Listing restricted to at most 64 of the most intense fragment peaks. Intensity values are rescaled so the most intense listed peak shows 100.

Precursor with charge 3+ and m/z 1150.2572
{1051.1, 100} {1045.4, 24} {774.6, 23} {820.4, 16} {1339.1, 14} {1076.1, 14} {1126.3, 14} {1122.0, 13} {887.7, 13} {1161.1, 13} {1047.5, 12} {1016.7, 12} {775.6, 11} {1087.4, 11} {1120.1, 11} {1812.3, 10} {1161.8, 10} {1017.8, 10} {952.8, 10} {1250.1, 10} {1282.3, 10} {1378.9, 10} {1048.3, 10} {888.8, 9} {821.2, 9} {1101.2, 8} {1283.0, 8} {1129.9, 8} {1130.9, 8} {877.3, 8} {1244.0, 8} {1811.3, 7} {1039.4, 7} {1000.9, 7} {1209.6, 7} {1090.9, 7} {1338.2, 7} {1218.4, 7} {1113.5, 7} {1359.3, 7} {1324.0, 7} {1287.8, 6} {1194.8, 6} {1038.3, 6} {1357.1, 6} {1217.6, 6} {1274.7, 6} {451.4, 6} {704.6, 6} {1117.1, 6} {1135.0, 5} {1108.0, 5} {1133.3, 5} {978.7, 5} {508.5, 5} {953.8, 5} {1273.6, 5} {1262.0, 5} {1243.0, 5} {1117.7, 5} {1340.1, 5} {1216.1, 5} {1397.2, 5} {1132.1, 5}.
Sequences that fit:
1. (tmtpro)-TANITFSLNADDENPNANLLEIC(cam)YK(tmtpro) (confident, 99%)
Elemental formula: C138[13C]14H240N34[15N]4O50S; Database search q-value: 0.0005; Protein match: Serine/threonine-protein phosphatase 6 regulatory subunit 1 (PPP6R1, Q9UPN7); Precursor neutral mass: 3447.750 Da; Order not fixed by the main ion series: T1-I4, T5-F6, S7-E13, P15-A17, C23-Y24
Ions assigned: 774.6 = y3; 820.4 = y11(2+); 887.7 = y4; 1161.1 = b19(2+); 1047.5 = b17(2+); 1016.7 = y5; 775.6 = y3 iso1; 952.8 = b6; 888.8 = y4 iso1; 1129.9 = y6; 877.3 = y12(2+); 1038.3 = b17-H2O(2+); 1357.1 = y8; 1217.6 = b20(2+); 451.4 = y1; 704.6 = b4; 953.8 = b6 iso1; 1243.0 = y7

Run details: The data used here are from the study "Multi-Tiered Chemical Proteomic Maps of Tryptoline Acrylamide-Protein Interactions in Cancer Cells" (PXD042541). The sample was prepared from Homo sapiens. Experimental condition: strain: Ramos; material: cells. Enzyme: trypsin. The fragmentation method was CID. Fragment m/z values are accurate only to about 0.5.